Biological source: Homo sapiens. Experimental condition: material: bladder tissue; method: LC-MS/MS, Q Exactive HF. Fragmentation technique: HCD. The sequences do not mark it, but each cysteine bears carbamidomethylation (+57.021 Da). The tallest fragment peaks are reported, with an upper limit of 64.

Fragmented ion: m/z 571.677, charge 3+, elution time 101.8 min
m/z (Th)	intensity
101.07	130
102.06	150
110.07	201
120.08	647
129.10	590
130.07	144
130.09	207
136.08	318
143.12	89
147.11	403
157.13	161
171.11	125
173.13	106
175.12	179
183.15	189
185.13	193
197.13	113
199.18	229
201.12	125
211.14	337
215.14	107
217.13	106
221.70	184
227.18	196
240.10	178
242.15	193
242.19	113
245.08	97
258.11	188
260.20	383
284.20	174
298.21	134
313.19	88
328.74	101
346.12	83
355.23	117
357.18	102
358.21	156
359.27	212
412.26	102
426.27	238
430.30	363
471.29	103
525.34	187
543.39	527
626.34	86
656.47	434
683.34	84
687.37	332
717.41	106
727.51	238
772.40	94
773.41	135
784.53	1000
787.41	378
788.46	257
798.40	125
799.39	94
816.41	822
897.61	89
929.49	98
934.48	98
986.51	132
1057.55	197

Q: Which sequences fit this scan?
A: KLTQTDELGALLAVLK
Estimated confidence: 0.99

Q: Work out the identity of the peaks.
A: 101.07 is imm. Q, 102.06 is imm. E, 129.10 is y1-H2O, 130.09 is y1-NH3, 143.12 is int. LG-CO, 147.11 is y1, 157.13 is int. AL-CO, 171.11 is int. LG, 185.13 is int. AL, 197.13 is int. LT-H2O, 199.18 is int. LL-CO, 215.14 is int. LT, 227.18 is int. LL, 242.15 is int. LGA, 242.19 is b2, 245.08 is int. DE, 260.20 is y2, 284.20 is int. LAV, 298.21 is int. ALL, 328.74 is y6 2+, 346.12 is int. TDE, 355.23 is int. LGAL, 359.27 is y3, 430.30 is y4, 471.29 is b4, 543.39 is y5, 656.47 is y6, 687.37 is b6, 727.51 is y7, 784.53 is y8, 798.40 is b7-H2O, 816.41 is b7, 897.61 is y9, 929.49 is b8, 986.51 is b9, 1057.55 is b10

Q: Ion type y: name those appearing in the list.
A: y1, y2, y3, y4, y5, y6, y7, y8 and y9.

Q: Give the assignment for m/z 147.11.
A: The annotation at m/z 147.11 is y1, which stands for the last residue (K), charge 1+.

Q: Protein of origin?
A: HEAT repeat-containing protein 6 (HEATR6, Q6AI08), residues 252 to 267.

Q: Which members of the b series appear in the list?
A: b2, b4, b6, b7, b8, b9 and b10.